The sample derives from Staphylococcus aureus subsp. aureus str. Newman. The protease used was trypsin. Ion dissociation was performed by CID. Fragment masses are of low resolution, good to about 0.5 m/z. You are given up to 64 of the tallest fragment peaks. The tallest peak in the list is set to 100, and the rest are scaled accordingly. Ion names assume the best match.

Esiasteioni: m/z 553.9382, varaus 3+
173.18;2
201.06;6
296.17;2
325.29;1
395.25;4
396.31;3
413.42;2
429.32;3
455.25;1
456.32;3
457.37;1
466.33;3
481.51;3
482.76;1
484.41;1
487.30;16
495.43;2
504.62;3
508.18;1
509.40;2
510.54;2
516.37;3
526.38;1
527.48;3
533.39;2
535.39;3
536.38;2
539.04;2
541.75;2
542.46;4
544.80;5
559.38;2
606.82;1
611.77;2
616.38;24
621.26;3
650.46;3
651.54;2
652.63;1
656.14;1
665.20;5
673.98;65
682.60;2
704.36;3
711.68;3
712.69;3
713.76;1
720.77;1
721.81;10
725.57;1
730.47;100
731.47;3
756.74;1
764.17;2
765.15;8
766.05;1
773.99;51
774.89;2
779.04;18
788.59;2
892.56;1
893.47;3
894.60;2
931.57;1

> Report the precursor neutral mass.
From (m/z − 1.00728) × 3 we get 1658.793 Da.

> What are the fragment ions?
621.26 [y5], 616.38 [y10++], 673.98 [y11++ +D], 730.47 [y12++ +I], 487.30 [y12+++], 773.99 [y13++ +S], 201.06 [b2 +LS], 429.32 [b4 +ID], 395.25 [y3-H2O], 721.81 [y12-NH3++ or y12-H2O++], 765.15 [y13-H2O++ or y13-NH3++]

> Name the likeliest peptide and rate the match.
LSIDNGEFYHAIDR(+10.01), 99%

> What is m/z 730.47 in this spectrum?
mz=730.47; ion=y12++; description=the last 12 residues (IDNGEFYHAIDR), charge 2+